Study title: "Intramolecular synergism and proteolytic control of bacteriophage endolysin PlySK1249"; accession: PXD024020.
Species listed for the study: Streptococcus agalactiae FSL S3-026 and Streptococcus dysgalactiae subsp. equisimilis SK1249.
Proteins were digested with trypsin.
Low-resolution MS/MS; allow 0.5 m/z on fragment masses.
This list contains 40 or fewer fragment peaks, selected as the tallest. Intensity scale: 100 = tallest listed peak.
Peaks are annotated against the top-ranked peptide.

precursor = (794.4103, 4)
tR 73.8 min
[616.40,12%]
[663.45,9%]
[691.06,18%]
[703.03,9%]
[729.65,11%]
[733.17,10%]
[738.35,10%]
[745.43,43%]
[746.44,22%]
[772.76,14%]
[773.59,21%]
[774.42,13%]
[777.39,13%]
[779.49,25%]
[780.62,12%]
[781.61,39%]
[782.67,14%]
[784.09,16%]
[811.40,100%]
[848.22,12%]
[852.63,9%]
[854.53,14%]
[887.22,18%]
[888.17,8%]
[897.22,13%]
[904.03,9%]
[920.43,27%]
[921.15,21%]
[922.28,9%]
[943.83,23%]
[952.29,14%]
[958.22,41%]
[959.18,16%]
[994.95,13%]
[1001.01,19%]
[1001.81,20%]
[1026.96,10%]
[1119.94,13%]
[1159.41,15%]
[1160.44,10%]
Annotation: 616.40 [y_5+]; 745.43 [y_6+ +E]; 1026.96 [y_18++]; 887.22 [b_17++]; 943.83 [b_18++ +L]; 1159.41 [b_22++]; 958.22 [b_27+++]; 746.44 [y_6+ 13C]
Ranked matches:
1. GIGHLNSQSDIPHIFGVLTTDNIEQAIER, highly likely
Molecular formula: C138H220N40O46 | Calculated monoisotopic mass: 3173.6105 Da | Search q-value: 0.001 | Protein: 6,7-dimethyl-8-ribityllumazine synthase (ribH, Q8E657) | Precursor neutral mass: 3173.612 Da